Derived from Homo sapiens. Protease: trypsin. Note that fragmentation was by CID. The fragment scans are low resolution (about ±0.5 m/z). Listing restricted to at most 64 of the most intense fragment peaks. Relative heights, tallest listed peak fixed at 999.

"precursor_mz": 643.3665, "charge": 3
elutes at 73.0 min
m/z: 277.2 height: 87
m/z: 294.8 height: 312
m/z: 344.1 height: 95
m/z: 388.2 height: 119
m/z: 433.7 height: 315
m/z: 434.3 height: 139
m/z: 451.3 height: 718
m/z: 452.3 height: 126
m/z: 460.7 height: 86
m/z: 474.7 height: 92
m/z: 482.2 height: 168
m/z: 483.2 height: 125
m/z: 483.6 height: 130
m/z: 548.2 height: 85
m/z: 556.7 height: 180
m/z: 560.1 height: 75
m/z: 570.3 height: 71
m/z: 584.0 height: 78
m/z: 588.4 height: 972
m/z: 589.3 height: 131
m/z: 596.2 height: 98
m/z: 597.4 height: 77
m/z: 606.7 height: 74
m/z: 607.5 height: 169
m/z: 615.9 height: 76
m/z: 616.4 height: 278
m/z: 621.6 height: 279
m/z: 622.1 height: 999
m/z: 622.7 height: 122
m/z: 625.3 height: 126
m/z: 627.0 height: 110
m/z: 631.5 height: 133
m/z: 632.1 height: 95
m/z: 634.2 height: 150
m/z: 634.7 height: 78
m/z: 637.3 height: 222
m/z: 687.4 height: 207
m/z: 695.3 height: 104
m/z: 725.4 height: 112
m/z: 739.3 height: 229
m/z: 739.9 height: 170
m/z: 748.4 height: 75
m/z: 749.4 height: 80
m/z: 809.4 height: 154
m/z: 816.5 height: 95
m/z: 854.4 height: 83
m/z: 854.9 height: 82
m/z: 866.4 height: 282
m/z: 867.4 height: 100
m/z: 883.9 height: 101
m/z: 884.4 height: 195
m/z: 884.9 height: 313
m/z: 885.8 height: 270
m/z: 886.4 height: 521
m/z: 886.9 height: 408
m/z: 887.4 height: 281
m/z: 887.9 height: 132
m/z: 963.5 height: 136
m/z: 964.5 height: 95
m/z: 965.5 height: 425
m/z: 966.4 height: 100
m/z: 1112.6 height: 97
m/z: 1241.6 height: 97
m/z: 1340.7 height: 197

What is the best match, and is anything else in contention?
* (tmtpro)-GSFVNGVFEVHK(tmtpro), probability 99%

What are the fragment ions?
294.8 [y2++] | 433.7 [b6++] | 451.3 [y1+] | 452.3 [y1+ 13C] | 482.2 [y5++] | 556.7 [b8++] | 560.1 [y7++] | 570.3 [y2-H2O+] | 588.4 [y2+] | 589.3 [y2+ 13C] | 596.2 [b3+] | 621.6 [b9++] | 637.3 [parent-H2O+++] | 687.4 [y3+] | 695.3 [b4+] | 739.3 [b11++] | 809.4 [b5+] | 816.5 [y4+] | 866.4 [b6+] | 867.4 [b6+ 13C] | 963.5 [y5+] | 964.5 [y5+ 13C] | 965.5 [b7+] | 966.4 [b7+ 13C] | 1112.6 [b8+] | 1241.6 [b9+] | 1340.7 [b10+]